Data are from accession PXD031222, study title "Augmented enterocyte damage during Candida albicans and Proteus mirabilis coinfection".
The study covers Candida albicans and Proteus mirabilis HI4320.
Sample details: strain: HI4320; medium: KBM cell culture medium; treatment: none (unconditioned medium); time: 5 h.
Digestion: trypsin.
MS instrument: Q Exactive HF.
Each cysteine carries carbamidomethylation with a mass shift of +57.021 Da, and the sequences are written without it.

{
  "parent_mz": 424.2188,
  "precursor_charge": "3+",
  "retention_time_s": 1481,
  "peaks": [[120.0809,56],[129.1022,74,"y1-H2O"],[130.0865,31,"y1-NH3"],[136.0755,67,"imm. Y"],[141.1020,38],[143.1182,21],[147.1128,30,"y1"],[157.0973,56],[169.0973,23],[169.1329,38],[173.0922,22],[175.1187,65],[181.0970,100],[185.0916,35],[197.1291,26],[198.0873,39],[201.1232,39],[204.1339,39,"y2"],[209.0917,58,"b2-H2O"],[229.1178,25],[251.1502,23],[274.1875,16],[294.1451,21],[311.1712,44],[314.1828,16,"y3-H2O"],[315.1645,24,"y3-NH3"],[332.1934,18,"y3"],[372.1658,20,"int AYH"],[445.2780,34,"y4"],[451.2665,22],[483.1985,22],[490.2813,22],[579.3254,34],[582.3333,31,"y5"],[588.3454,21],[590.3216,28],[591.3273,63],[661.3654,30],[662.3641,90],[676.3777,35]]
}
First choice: EPVEAYHLQGK
Reliability: almost certain
Monoisotopic mass: 1269.6354 Da | Mass error: -0.6 ppm | Share of listed intensity explained: 30% | Bonds covered: 5 of 10 | Measured neutral mass: 1269.635 Da